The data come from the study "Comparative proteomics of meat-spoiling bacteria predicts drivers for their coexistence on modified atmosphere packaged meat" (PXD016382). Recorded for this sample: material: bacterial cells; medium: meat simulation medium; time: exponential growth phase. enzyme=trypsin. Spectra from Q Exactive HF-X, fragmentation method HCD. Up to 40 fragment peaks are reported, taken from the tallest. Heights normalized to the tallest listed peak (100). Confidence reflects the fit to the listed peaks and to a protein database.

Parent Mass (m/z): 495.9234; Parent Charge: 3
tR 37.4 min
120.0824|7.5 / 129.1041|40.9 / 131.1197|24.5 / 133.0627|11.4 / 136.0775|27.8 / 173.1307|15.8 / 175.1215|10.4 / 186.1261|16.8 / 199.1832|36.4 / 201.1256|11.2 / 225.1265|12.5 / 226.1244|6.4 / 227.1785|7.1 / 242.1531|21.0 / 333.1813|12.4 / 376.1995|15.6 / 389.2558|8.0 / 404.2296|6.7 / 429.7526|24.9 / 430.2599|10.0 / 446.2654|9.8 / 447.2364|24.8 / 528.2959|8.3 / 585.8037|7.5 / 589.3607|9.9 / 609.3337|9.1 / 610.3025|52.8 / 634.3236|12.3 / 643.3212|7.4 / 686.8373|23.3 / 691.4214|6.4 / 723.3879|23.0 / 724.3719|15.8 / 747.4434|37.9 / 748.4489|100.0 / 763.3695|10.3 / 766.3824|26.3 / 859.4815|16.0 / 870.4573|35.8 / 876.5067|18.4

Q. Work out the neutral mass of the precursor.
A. From (m/z − 1.00728) × 3 we get 1484.748 Da.

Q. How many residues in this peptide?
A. A total of 13 residues.

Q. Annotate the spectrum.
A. imm F = 120.0824 | imm Y = 136.0775 | a2 = 173.1307 | y1 = 175.1215 | b2 = 201.1256 | y3 = 376.1995 | y4 = 447.2364 | y9++ = 528.2959 | y10++ = 585.8037 | y5 = 610.3025 | y11++ = 643.3212 | y12++ = 686.8373 | y6 = 723.3879 | b7 = 763.3695 | y7 = 870.4573

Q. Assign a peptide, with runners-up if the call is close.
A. LSDDGKFIYASNR
Match probability: 0.99

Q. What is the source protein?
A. Lactonase family protein (KII88_00795, A0AB35FXC4, Leuconostoc gelidum), residues 248 to 260.